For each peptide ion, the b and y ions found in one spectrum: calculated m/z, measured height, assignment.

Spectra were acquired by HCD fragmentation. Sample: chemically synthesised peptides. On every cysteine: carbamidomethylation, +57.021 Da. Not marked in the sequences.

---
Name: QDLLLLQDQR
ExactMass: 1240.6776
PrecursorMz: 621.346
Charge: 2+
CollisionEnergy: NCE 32
mz_array: [175.119,244.093,303.178,357.177,418.204,470.261,546.263,583.345,659.347,772.431,885.515,998.599,1113.626]
intensity_array: [0.09,0.40,0.33,0.50,0.16,0.14,0.47,0.04,0.98,1.00,0.48,0.27,0.08]
annotation: ["y1","b2","y2","b3","y3","b4","y4","b5","y5","y6","y7","y8","y9"]

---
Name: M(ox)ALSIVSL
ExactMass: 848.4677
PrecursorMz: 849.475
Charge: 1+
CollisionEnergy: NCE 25
mz_array: [219.080,219.134,318.202,332.164,419.196,431.286,532.280,631.348,718.380]
intensity_array: [0.41,0.05,0.07,1.00,0.55,0.02,0.64,0.93,0.24]
annotation: ["b2","y2","y3","b3","b4","y4","b5","b6","b7"]

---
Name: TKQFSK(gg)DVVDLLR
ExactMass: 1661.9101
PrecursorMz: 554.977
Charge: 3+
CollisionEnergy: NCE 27
mz_array: [175.119,230.150,288.203,308.195,357.729,358.208,401.287,417.727,475.241,505.277,516.314,524.775,536.311,574.309,579.828,592.309,615.382,631.822,653.362,688.364,714.451,717.391,781.438,829.478,834.447,949.474,1048.542,1158.648]
intensity_array: [0.05,0.19,0.05,0.03,0.01,0.09,0.16,0.04,0.20,0.13,0.68,0.26,0.17,0.09,0.13,0.06,1.00,0.03,0.09,0.02,0.20,0.08,0.03,0.26,0.03,0.09,0.06,0.01]
annotation: ["y1","b2","y2","y5^2","y6^2","b3","y3","b6^2","b7^2","b4","y4","b8^2","y8^2","b9^2","y9^2","b5","y5","b10^2","y10^2","b11^2","y6","y11^2","y12^2","y7","b6","b7","b8","y9"]

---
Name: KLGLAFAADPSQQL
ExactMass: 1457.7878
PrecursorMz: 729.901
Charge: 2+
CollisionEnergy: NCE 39
mz_array: [132.102,260.160,299.208,351.221,388.219,412.292,444.253,483.329,492.779,572.304,630.397,701.434,772.472,887.499,984.551,1071.583,1199.642]
intensity_array: [0.26,0.26,0.08,0.05,0.03,0.18,0.02,0.32,0.01,0.14,0.31,0.30,0.29,1.00,0.02,0.09,0.05]
annotation: ["y1","y2","b3","b7^2","y3","b4","b9^2","b5","b10^2","y5","b6","b7","b8","b9","b10","b11","b12"]

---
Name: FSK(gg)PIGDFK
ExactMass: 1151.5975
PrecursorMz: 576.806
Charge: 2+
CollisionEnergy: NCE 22
mz_array: [147.113,235.108,294.181,409.208,459.756,466.230,477.246,503.272,579.314,676.366,687.382,744.404,859.431,918.504,1005.536,1006.499]
intensity_array: [0.07,0.07,0.40,0.03,0.39,0.12,0.54,0.22,0.03,1.00,0.08,0.02,0.24,0.14,0.05,0.06]
annotation: ["y1","b2","y2","y3","y7^2","y4","b3","y8^2","y5","y6","b5","b6","b7","y7","y8","b8"]

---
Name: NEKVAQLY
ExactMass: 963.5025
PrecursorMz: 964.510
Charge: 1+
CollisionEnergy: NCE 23
mz_array: [244.093,372.188,423.224,471.256,542.293,593.329,670.352,721.424,783.436,850.467]
intensity_array: [0.03,0.08,0.01,0.38,0.27,0.04,0.42,0.11,1.00,0.02]
annotation: ["b2","b3","y3","b4","b5","y5","b6","y6","b7","y7"]

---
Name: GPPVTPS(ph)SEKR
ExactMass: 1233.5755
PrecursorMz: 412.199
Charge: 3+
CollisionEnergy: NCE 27
mz_array: [155.081,175.119,252.134,303.214,351.203,392.173,432.257,442.697,540.758,783.340,884.387,983.456]
intensity_array: [0.75,0.15,0.09,0.13,0.04,0.29,0.05,0.40,1.00,0.59,0.39,0.04]
annotation: ["b2","y1","b3","y2","b4","y6^2","y3","y7^2","y9^2","y6","y7","y8"]

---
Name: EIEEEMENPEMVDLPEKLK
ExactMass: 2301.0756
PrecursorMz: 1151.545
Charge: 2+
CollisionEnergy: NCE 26
mz_array: [147.113,243.134,260.197,372.177,388.292,501.219,517.334,614.387,630.262,727.471,761.302,836.918,842.498,890.345,901.439,941.567,965.960,1004.388,1030.482,1072.607,1087.024,1230.483,1298.702,1412.745,1460.592,1541.788,1575.619]
intensity_array: [0.04,0.04,0.06,0.04,0.04,0.06,0.03,0.78,0.26,0.53,0.24,0.05,0.28,0.33,0.15,0.23,0.17,0.34,0.26,0.11,0.05,0.06,1.00,0.36,0.05,0.15,0.04]
annotation: ["y1","b2","y2","b3","y3","b4","y4","y5","b5","y6","b6","y14^2","y7","b7","y15^2","y8","y16^2","b8","y17^2","y9","y18^2","b10","y11","y12","b12","y13","b13"]

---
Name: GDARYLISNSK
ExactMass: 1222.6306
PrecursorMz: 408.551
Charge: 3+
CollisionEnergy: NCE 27
mz_array: [147.113,173.056,234.145,244.093,274.656,282.132,338.674,348.188,400.194,435.220,490.780,526.298,548.304,563.257,583.812,661.388,676.341,789.425,824.451]
intensity_array: [0.12,0.09,0.23,0.01,0.05,0.02,0.07,0.12,0.19,1.00,0.07,0.60,0.57,0.20,0.06,0.03,0.50,0.02,0.01]
annotation: ["y1","b2","y2","b3","y5^2","b5^2","b6^2","y3","b4","y4","y8^2","y9^2","y5","b5","y10^2","y6","b6","b7","y7"]

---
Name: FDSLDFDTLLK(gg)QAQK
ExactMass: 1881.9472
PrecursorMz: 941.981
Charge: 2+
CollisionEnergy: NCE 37
mz_array: [147.113,263.103,275.171,346.208,350.135,463.219,474.267,578.246,705.351,716.405,829.489,942.573,1043.621,1158.648,1305.716,1420.743]
intensity_array: [0.12,1.00,0.07,0.22,0.53,0.04,0.32,0.12,0.09,0.40,0.26,0.14,0.14,0.14,0.08,0.08]
annotation: ["y1","b2","y2","y3","b3","b4","y4","b5","b11^2","y5","y6","y7","y8","y9","y10","y11"]

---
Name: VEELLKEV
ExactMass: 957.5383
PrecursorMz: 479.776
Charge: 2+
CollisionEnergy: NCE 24
mz_array: [118.086,229.118,247.129,356.716,358.161,365.721,375.224,421.237,430.242,471.245,488.308,584.329,601.392,712.424,730.435,841.467,859.477]
intensity_array: [0.12,0.93,0.06,0.01,0.21,0.01,0.23,0.09,0.05,0.11,0.23,0.09,0.23,0.17,1.00,0.24,0.34]
annotation: ["y1","b2","y2","b6^2","b3","y6^2","y3","b7^2","y7^2","b4","y4","b5","y5","b6","y6","b7","y7"]

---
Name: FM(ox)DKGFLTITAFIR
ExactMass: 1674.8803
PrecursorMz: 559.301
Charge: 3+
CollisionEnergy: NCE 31
mz_array: [175.119,288.203,295.111,304.182,360.724,410.138,428.207,435.271,478.731,506.309,538.233,585.797,595.254,607.356,691.396,720.440,742.323,764.913,821.488,855.407,934.572,956.455,1069.539]
intensity_array: [0.07,0.04,0.04,0.03,0.02,0.02,0.02,0.22,0.08,0.39,0.01,0.02,0.02,1.00,0.02,0.26,0.10,0.02,0.20,0.09,0.01,0.13,0.01]
annotation: ["y1","y2","b2","y5^2","y6^2","b3","b7^2","y3","b8^2","y4","b4","b10^2","b5","y5","y12^2","y6","b6","y13^2","y7","b7","y8","b8","b9"]